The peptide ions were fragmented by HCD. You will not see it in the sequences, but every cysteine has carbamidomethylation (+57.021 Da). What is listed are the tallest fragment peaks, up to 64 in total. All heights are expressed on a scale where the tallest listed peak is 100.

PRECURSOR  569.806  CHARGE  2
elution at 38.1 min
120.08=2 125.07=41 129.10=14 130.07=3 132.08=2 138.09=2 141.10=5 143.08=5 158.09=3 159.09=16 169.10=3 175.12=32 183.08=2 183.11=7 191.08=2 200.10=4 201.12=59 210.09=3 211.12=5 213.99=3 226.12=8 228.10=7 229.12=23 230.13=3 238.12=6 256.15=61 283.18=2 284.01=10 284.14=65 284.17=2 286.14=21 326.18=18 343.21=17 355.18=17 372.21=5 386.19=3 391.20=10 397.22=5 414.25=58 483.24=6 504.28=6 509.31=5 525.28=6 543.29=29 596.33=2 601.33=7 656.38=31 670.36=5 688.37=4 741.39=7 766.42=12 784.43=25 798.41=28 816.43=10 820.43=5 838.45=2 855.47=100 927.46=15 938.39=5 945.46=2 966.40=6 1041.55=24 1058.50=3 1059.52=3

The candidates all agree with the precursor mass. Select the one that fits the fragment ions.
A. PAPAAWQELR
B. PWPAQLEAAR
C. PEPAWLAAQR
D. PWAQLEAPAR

It is D, PWAQLEAPAR. The b and y ions that match come to 3 for A, 4 for B, 2 for C and 11 for D.

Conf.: very strong
Labelled peaks: {"855.47": "y8", "284.14": "b2", "256.15": "a2", "414.25": "y4", "175.12": "y1", "656.38": "y6", "543.29": "y5", "784.43": "y7", "1041.55": "y9", "326.18": "y3-NH3", "343.21": "y3", "355.18": "b3", "159.09": "immonium W", "766.42": "y7-H2O", "483.24": "b4", "525.28": "y5-H2O", "141.10": "int. AP-CO", "397.22": "y4-NH3", "200.10": "int. AQ", "169.10": "int. AP", "158.09": "y1-NH3", "386.19": "int. WAQ", "838.45": "y8-NH3"}